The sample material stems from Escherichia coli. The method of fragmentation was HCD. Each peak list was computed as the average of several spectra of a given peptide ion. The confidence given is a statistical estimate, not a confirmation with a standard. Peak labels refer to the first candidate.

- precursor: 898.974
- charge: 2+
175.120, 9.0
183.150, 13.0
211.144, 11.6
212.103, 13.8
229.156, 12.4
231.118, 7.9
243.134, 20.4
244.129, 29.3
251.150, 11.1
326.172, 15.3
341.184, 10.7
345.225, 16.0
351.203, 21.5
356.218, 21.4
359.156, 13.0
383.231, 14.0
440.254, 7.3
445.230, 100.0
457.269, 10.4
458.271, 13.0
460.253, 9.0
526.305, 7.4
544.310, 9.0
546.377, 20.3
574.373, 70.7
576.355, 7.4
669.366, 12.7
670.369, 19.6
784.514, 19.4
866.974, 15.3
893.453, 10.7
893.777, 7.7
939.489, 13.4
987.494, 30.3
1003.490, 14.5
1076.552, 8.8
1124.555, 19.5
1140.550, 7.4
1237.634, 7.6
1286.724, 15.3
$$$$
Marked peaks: 175.120 is y1 +R | 345.225 is y3 +GL | 460.253 is y4 +D | 987.494 is y9 | 1124.555 is y10 +H | 1237.634 is y11 +I | 231.118 is b2 +MV
ID: MVV[Oxidation]TLIHPIAMDDGLR (90%)
Monoisotopic mass: 1795.9325 Da
Share of listed intensity explained: 14%
Backbone bonds with an ion: 7 of 15
Residues the ladder does not order: M1-V2, V3-L5, P8-D12, G14-L15